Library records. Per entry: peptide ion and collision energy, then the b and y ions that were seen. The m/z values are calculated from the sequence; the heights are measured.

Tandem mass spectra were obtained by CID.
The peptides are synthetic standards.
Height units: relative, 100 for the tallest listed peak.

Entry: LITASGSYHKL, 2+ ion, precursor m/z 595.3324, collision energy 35
227.175	15	b2
260.197	11	y2
328.223	9	b3
396.206	7	y7++
397.256	8	y3
399.260	3	b4
431.725	4	y8++
482.248	100	y9++
486.292	5	b5
529.785	37	b10++
538.790	39	y10++
543.314	5	b6
560.319	10	y4
630.346	2	b7
647.351	5	y5
704.373	25	y6
791.405	39	y7
793.409	3	b8
862.442	23	y8
930.468	23	b9
963.489	77	y9
1076.573	1	y10

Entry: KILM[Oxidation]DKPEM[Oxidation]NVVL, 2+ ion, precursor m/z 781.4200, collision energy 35
355.270	3	b3
373.217	1	b6++
502.306	3	b4
559.783	2	b9++
591.317	3	y5
616.804	6	b10++
617.333	14	b5
660.831	2	y11++
666.339	52	b11++
715.873	100	b12++
717.373	14	y12++
745.428	15	b6
817.412	6	y7
945.507	6	y8
971.523	5	b8
1060.534	2	y9
1118.558	3	b9
1207.570	1	y10
1320.654	3	y11
1331.670	1	b11
1433.738	3	y12

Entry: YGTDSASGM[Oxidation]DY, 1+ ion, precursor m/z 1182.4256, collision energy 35
437.167	6	b4
444.144	5	y3
501.165	5	y4
524.199	7	b5
588.197	23	y5
595.236	13	b6
659.234	17	y6
682.268	15	b7
739.289	6	b8
746.266	27	y7
861.293	8	y8
886.325	19	b9
962.341	15	y9
1001.352	100	b10
1019.362	11	y10

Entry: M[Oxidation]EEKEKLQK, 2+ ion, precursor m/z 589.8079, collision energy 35
258.679	37	y4++
275.171	16	y2
277.085	42	b2
387.248	11	y6++
388.255	42	y3
406.128	47	b3
451.769	63	y7++
452.726	16	b7++
516.350	100	y4
534.223	21	b4
645.393	68	y5
663.265	42	b5
773.488	63	y6
791.360	37	b6
902.531	68	y7
904.444	42	b7
1031.573	5	y8
1032.503	37	b8

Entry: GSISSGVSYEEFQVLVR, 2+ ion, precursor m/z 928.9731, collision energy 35
387.271	12	y3
432.209	3	b5
486.340	12	y4
489.230	3	b6
510.280	6	y8++
588.299	9	b7
591.811	6	y9++
614.398	15	y5
675.331	12	b8
684.862	6	y11++
713.372	6	y12++
756.888	12	y13++
761.467	21	y6
800.404	26	y14++
838.394	9	b9
856.946	12	y15++
890.509	26	y7
900.462	29	y16++
967.437	9	b10
1019.552	47	y8
1096.479	9	b11
1182.615	85	y9
1243.548	6	b12
1269.647	100	y10
1368.716	21	y11
1371.606	6	b13
1425.737	26	y12
1470.675	6	b14
1512.769	9	y13
1583.759	6	b15
1599.801	3	y14
1682.827	12	b16

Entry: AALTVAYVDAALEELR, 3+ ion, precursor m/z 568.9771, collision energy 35
175.119	6	y1
256.166	6	b3
273.648	2	y4++
288.203	14	y2
330.190	21	y5++
357.213	9	b4
365.708	8	y6++
401.227	6	y7++
417.246	32	y3
456.282	20	b5
458.740	6	y8++
508.275	25	y9++
527.319	17	b6
546.288	100	y4
589.806	10	y10++
625.325	22	y11++
659.372	52	y5
674.859	25	y12++
690.382	25	b7
725.383	28	y13++
730.409	26	y6
781.925	51	y14++
789.451	8	b8
801.446	9	y7
817.443	2	y15++
904.477	11	b9
916.473	11	y8
975.515	12	b10
1015.542	2	y9
1046.552	21	b11
1159.636	2	b12
1417.721	3	b14

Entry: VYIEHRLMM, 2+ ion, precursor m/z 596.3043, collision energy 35
263.139	46	b2
281.099	13	y2
321.666	3	b5++
344.175	11	y5++
376.223	14	b3
394.183	3	y3
399.716	15	b6++
408.696	5	y6++
456.259	68	b7++
465.238	86	y7++
505.266	12	b4
521.779	100	b8++
546.770	70	y8++
550.284	39	y4
642.325	11	b5
687.343	81	y5
798.426	22	b6
816.385	71	y6
911.510	21	b7
929.470	72	y7
1042.550	4	b8
1092.533	1	y8